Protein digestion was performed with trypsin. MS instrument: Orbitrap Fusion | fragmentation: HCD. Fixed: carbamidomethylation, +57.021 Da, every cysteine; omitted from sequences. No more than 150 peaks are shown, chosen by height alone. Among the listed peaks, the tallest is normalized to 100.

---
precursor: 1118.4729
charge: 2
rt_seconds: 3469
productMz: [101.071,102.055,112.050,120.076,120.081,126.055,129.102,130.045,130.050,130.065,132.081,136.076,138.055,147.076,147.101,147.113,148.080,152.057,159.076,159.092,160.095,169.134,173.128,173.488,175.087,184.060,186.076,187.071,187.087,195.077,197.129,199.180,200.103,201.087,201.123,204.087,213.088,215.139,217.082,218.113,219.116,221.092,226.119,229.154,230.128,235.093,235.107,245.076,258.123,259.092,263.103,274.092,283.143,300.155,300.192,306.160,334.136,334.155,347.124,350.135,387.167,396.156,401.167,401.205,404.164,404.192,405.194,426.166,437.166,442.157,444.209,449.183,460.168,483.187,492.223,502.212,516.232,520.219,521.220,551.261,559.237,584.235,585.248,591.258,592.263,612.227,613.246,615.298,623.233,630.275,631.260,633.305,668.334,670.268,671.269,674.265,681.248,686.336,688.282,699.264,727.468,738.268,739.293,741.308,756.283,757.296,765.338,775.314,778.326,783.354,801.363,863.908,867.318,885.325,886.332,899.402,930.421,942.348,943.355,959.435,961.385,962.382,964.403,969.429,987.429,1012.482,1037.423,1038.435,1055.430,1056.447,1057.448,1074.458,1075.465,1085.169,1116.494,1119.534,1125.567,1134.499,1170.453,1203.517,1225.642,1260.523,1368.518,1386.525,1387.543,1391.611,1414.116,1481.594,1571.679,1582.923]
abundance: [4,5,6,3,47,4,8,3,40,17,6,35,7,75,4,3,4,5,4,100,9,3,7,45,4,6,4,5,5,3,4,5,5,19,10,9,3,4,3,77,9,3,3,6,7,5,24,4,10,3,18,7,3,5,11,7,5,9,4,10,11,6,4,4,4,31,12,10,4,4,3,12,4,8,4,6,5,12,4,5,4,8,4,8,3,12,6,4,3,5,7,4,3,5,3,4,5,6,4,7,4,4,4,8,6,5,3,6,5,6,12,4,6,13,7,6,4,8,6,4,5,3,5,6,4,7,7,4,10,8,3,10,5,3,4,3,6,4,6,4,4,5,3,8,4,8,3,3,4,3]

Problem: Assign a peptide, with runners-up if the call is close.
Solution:
1. DFYGESGEGLDDTLADFWAQ (prob. 99%)

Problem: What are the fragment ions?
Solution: 147.076 (y1); 218.113 (y2); 404.192 (y3); 551.261 (y4); 263.103 (b2); 426.166 (b3); 483.187 (b4); 612.227 (b5); 699.264 (b6); 756.283 (b7); 885.325 (b8); 942.348 (b9); 1055.430 (b10); 1170.453 (b11); 1386.525 (b13); 130.050 (y1-NH3); 200.103 (y2-H2O); 201.087 (y2-NH3); 387.167 (y3-NH3); 681.248 (b6-H2O); 738.268 (b7-H2O); 867.318 (b8-H2O); 1037.423 (b10-H2O); 1368.518 (b13-H2O); 1481.594 (b14-H2O); 235.107 (a2); 584.235 (a5); 671.269 (a6); 159.076 (GE-CO internal); 187.071 (GE internal); 197.129 (TL-H2O internal); 215.139 (TL internal); 217.082 (ES internal); 221.092 (YG internal); 230.128 (WA-CO internal); 258.123 (WA internal); 300.155 (EGL internal); 306.160 (FW-CO internal); 334.155 (FW internal); 350.135 (YGE internal); 401.167 (GLDD internal); 401.205 (DTLA internal); 405.194 (FWA internal); 437.166 (YGES internal); 449.183 (DFW internal); 520.219 (ADFW internal); 101.071 (imm Q); 102.055 (imm E); 120.081 (imm F); 136.076 (imm Y); 159.092 (imm W); 148.080 (y1+i); 160.095 (imm W+i); 219.116 (y2+i); 521.220 (ADFW internal+i); 886.332 (b8+i); 943.355 (b9+i); 1038.435 (b10-H2O+i)